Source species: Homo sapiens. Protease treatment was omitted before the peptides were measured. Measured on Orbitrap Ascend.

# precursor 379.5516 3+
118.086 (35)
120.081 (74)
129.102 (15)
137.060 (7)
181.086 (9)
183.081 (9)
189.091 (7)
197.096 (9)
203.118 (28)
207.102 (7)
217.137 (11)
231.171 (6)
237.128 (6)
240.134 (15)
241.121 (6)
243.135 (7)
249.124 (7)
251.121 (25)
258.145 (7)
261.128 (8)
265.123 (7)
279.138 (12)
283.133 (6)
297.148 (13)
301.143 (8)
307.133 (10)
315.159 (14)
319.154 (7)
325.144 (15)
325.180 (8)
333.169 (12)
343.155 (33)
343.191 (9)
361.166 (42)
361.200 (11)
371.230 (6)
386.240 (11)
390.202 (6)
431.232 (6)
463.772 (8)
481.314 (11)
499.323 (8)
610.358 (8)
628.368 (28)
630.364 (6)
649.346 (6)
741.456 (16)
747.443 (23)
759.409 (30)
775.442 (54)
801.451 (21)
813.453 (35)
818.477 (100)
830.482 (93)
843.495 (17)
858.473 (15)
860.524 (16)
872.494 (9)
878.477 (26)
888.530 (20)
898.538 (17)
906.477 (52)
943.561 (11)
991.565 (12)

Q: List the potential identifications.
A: KEKLEFMLV
Estimated probability: 98%

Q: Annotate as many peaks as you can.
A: 118.086 y1, 231.171 y2, 258.145 b2, 386.240 b3, 499.323 b4, 628.368 b5, 775.442 b6, 906.477 b7, 240.134 b2-H2O, 241.121 b2-NH3, 481.314 b4-H2O, 610.358 b5-H2O, 747.443 a6, 878.477 a7, 371.230 int. EKL, 390.202 int. LEF, 120.081 immonium F

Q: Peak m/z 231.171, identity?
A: m/z 231.171 is assigned as y2, that is, the last 2 residues (LV), charge 1+.

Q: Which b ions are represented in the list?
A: b2, b3, b4, b5, b6 and b7.

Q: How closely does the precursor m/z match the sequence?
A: From the calculated m/z, 379.5510, an error of +1.6 ppm follows.

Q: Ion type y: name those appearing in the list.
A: y1 and y2.